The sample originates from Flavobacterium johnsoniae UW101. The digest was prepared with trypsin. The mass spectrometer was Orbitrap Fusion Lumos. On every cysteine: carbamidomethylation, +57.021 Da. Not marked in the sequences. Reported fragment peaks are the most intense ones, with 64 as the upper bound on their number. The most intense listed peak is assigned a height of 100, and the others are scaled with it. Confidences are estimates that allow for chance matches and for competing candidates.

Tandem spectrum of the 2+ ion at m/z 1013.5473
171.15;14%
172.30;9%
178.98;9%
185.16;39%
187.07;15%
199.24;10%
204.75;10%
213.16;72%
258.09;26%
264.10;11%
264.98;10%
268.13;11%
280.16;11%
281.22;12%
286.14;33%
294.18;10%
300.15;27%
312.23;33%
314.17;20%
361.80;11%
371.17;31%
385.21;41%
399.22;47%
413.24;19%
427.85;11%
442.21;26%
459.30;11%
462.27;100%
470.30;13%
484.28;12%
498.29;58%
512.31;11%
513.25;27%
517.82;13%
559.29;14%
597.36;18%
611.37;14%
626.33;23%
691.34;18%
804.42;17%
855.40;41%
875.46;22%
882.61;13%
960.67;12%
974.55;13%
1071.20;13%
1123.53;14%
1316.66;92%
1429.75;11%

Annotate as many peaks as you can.
y2 +FK 294.18; y4 +PA 462.27; y6 +ND 691.34; y7 +L 804.42; y8 +A 875.46; y12 1316.66; y13 +L 1429.75; b2 +IV 213.16; b3 +V 312.23; b6 +VDA 597.36; y5-H2O 559.29; a2 185.16; internal-VDA 286.14; internal-DAL 300.15; internal-VVD 314.17; internal-LPC 371.17; internal-VVDA 385.21; internal-VDAL 399.22; internal-VVVD 413.24; internal-ALPC 442.21; internal-PCLAA 513.25; internal-PCLAAL 626.33

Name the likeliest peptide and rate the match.
IVVVDALPCLAALNDPAFK, confident

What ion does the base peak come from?
At m/z 462.27 the ion is y4, which denotes the last 4 residues (PAFK), charge 1+.

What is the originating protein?
Peptidase family S33-like protein (Fjoh_0564, A5FMH7), residues 131 to 149.

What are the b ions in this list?
b2, b3 and b6.